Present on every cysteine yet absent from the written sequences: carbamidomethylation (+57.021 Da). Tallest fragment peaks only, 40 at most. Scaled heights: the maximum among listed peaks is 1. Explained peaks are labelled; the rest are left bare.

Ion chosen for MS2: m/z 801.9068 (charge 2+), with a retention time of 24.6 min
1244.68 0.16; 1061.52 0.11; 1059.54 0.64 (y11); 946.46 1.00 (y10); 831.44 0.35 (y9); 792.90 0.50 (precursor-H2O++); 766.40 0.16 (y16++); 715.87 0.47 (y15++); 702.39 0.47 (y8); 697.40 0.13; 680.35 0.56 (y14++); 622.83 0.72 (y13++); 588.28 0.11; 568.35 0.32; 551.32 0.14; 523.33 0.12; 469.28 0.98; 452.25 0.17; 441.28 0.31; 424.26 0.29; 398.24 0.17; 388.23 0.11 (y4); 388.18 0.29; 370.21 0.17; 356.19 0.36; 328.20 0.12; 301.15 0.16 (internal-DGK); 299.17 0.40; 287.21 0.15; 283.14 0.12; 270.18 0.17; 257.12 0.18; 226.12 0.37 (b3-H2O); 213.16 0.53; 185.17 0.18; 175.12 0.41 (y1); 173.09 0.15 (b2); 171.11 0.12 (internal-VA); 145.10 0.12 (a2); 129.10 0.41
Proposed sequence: ATADGKLDEGSVAAAAR (very high, 99%)
Modifications: none
Chemical formula: C65H111N21O26
Calculated monoisotopic mass: 1601.8009 Da
Mass error: -1.2 ppm
Bond coverage: 10 of 16
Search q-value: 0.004
Protein match: Protein translocase subunit SecA (secA, Q1D1H8)
Species: Myxococcus xanthus

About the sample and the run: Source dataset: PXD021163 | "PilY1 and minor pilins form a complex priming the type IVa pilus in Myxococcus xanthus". Sample origin: Myxococcus xanthus DK 1622. The digesting enzyme was trypsin. Spectra were acquired on Q Exactive.